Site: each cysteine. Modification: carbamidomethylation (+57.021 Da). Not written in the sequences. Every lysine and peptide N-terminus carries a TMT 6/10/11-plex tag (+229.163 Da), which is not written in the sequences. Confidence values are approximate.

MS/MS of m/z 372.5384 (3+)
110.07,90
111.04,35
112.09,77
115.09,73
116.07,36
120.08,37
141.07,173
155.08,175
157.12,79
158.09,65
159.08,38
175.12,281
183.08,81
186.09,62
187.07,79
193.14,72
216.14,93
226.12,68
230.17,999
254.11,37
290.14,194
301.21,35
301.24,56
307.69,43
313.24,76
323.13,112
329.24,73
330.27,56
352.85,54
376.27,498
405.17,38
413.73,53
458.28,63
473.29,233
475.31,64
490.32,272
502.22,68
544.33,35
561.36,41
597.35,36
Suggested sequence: VERPDDR, confident, 99%
Formula: C43[13C]4H79N14[15N]O16 | Calculated monoisotopic mass: 1114.5934 Da | Precursor error: -0.0 ppm | Share of listed intensity explained: 43% | Residues the ladder does not order: none
Assignments: 175.12 -> y(1); 290.14 -> y(2); 405.17 -> y(3); 502.22 -> y(4); 329.24 -> b(1); 458.28 -> b(2); 307.69 -> b(3)^2+; 413.73 -> b(5)^2+; 158.09 -> y(1)-17; 597.35 -> b(3)-17; 301.24 -> a(1); 112.09 -> immonium R-17; 230.17 -> whole tag

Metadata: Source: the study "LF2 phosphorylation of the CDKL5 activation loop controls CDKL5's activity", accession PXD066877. The sample comes from Chlamydomonas reinhardtii. Recorded for this sample: method: TMT 6-plex, Q Exactive Plus. Digested with trypsin. Fragmentation type: HCD.